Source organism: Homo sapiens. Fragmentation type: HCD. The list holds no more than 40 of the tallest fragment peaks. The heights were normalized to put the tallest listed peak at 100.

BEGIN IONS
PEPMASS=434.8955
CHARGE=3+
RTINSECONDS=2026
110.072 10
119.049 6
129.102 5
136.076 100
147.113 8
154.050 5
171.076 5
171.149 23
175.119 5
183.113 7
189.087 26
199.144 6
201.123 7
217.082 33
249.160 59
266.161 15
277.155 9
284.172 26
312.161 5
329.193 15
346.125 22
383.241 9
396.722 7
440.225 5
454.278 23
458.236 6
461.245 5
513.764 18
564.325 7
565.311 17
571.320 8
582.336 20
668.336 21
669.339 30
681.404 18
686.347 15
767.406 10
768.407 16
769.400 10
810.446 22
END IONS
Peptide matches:
* YLSEEVQAVHK	almost certain, 99%
Calculated mass: 1301.6616 Da
Share of listed intensity explained: 70%
Bonds covered: 8 of 10
Organism: Homo sapiens
Order taken from the database: Y1-L2, S3-E4
Ion assignments:
110.072 → immonium H
129.102 → y1-H2O
136.076 → immonium Y
147.113 → y1
183.113 → internal LS-H2O
189.087 → internal SE-CO
201.123 → internal LS
217.082 → internal SE
249.160 → a2
266.161 → y2-H2O
277.155 → b2
284.172 → y2
346.125 → internal SEE
383.241 → y3
396.722 → y7-H2O++
454.278 → y4
461.245 → y8-H2O++
513.764 → y9++
565.311 → y5-NH3
582.336 → y5
681.404 → y6
810.446 → y7